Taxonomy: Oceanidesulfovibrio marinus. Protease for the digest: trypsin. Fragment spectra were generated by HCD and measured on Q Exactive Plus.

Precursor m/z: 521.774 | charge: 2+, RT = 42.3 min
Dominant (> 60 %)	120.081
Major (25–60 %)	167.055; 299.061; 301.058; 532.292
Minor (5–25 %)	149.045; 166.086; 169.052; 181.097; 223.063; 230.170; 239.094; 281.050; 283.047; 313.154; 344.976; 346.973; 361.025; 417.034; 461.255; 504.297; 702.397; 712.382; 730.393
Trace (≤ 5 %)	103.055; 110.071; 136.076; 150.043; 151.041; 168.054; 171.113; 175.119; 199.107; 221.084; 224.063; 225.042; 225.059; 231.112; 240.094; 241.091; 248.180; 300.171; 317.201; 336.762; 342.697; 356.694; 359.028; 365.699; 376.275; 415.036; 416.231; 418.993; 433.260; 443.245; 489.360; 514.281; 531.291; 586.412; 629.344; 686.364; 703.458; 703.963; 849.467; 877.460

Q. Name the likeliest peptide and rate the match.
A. [+229.1629]-SGSAPTFF 0.99

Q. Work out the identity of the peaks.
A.
imm. F 120.081
y1 166.086
PT-28 internal 171.113
PT-18 internal 181.097
PT internal 199.107
tag ion 230.170
y2 313.154
b1 317.201
a3 433.260
b3-18 443.245
b3 461.255
a4 504.297
b4-18 514.281
b4 532.292
b5 629.344
a6 702.397
b6-18 712.382
b6 730.393
a7 849.467
b7 877.460

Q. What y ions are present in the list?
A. y1 and y2.

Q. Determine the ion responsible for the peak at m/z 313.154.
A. For m/z 313.154, the assignment is y2: the last 2 residues (FF), charge 1+.

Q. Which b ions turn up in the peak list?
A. b1, b3, b4, b5, b6 and b7.

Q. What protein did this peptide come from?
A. DUF2336 domain-containing protein (E8L03_01560, A0ABX6NDM9), residues 175 to 182 (other genes whose proteins hold it: 1).